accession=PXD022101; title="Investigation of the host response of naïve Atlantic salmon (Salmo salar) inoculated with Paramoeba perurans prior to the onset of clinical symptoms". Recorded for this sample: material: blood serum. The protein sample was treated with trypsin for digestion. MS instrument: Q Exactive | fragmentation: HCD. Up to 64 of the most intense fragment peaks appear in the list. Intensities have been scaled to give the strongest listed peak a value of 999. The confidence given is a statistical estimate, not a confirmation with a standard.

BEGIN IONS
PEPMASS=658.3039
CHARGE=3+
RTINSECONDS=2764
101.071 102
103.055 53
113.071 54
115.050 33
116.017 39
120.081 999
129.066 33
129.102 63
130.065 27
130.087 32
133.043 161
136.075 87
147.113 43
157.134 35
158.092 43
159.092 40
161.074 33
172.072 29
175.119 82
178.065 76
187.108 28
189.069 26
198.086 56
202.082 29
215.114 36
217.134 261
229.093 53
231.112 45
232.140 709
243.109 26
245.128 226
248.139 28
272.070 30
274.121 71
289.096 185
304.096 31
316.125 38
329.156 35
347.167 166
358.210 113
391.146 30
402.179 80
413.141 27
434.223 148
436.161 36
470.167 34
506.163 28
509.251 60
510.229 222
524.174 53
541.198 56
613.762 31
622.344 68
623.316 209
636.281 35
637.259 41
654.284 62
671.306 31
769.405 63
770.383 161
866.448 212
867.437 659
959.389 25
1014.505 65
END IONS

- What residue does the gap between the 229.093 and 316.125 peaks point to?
  The match is serine (S): gap 87.032, residue mass 87.032.

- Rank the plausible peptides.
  {"GGNSNGALC[Carbamidomethyl]QFPFLYN[Deamidated]GR": "confident"}

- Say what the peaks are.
  120.08  imm. F
232.14  y2
867.44  y7
217.13  int FP-CO
245.13  int FP
510.23  y4
623.32  y5
289.10  int C[Carbamidomethyl]Q
347.17  y3
770.38  y6
133.04  imm. C(cam)
434.22  y7(2+)
358.21  int PFL
101.07  imm. Q
136.08  imm. Y
175.12  y1
402.18  int LC[Carbamidomethyl]Q
274.12  int LC[Carbamidomethyl]
1014.51  y8
654.28  b8-NH3
541.20  b7-NH3
229.09  b3
158.09  y1-NH3
316.13  b4
436.16  int C[Carbamidomethyl]QF
215.11  y2-NH3
329.16  y3-H2O
470.17  b6-NH3
129.07  int GA
115.05  b2
671.31  b8
172.07  int GN
202.08  int NS
413.14  b5-NH3
243.11  int NGA

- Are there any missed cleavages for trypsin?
  Zero.

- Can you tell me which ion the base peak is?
  m/z 120.081 is labelled imm. F, which refers to the immonium ion of phenylalanine.

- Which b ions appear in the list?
  b2, b3, b4 and b8.